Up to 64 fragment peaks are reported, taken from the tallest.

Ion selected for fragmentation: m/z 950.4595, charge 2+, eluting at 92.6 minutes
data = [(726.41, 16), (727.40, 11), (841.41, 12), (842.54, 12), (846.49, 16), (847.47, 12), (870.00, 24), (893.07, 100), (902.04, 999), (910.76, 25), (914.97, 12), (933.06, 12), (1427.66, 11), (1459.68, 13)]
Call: [TMT6plex]-NPLGDDDASATAS[Phospho]K[TMT6plex]
Confidence in the match: 0.30
Not ruled out: [TMT6plex]-NPLGDDDASAT[Phospho]ASK[TMT6plex], 0.30; [TMT6plex]-NPLGDDDAS[Phospho]ATASK[TMT6plex], 0.25
Species: Mus musculus
Peaks accounted for, assuming the first: b(5) = 726.41; b(6) = 841.41; y(7)-H3PO4 = 846.49

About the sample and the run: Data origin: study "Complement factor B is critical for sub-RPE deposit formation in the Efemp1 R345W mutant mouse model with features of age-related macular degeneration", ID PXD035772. Sample organism: Mus musculus. Digestion was done with trypsin. Fragment spectra were generated by CID and measured on Orbitrap Fusion Lumos. MS2 resolution: low (0.5 m/z tolerance).